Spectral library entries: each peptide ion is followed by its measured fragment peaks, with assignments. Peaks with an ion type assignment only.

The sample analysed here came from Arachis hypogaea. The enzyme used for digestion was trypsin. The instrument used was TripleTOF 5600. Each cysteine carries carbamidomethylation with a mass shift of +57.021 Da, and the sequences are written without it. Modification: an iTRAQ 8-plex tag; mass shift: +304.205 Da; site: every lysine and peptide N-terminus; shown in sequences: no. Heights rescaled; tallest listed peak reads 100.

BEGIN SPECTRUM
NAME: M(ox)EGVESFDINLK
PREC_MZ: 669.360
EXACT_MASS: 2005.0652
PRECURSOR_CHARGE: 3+
| m/z | INTENSITY | assignment |
| ----- | ----- | ----- |
| 305.214 | 22 | tag ion |
| 451.317 | 100 | y1 |
| 452.247 | 24 | b1 |
| 564.406 | 20 | y2 |
| 574.312 | 8 | b3-CH4SO |
| 581.285 | 12 | b2 |
| 661.426 | 10 | y3-NH3 |
| 678.443 | 21 | y3 |
| 737.380 | 18 | b4 |
| 866.432 | 29 | b5 |
| 953.451 | 9 | b6 |
| 1151.553 | 9 | b8-CH4SO |
| 1215.565 | 15 | b8 |
END SPECTRUM
Confidence: confident

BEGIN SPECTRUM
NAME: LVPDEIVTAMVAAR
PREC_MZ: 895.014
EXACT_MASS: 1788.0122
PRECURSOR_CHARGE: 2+
| m/z | INTENSITY | assignment |
| ----- | ----- | ----- |
| 175.117 | 12 | y1 |
| 390.306 | 9 | a1 |
| 418.293 | 98 | b1 |
| 489.369 | 12 | a2 |
| 517.359 | 83 | b2 |
| 719.390 | 7 | y7 |
| 729.446 | 5 | b4 |
| 818.460 | 6 | y8 |
| 931.542 | 4 | y9 |
| 1060.568 | 10 | y10 |
| 1272.654 | 100 | y12 |
| 1371.746 | 44 | y13 |
END SPECTRUM
Confidence: confident

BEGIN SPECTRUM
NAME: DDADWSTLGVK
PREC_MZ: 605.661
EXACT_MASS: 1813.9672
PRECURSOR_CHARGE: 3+
| m/z | INTENSITY | assignment |
| ----- | ----- | ----- |
| 159.091 | 54 | Imm-W |
| 187.144 | 6 | internal-TL-CO |
| 215.139 | 3 | internal-TL |
| 274.117 | 2 | internal-WS |
| 420.237 | 21 | b1 |
| 451.316 | 34 | y1 |
| 535.261 | 35 | b2 |
| 550.396 | 6 | y2 |
| 578.311 | 3 | a3 |
| 607.408 | 44 | y3 |
| 720.502 | 4 | y4 |
| 721.331 | 100 | b4 |
| 821.549 | 2 | y5 |
| 879.417 | 3 | a5 |
| 907.410 | 7 | b5 |
| 966.445 | 2 | a6 |
| 976.432 | 8 | b6-H2O |
| 994.441 | 3 | b6 |
| 1077.463 | 7 | b7-H2O |
| 1095.482 | 4 | b7 |
END SPECTRUM
Confidence: confident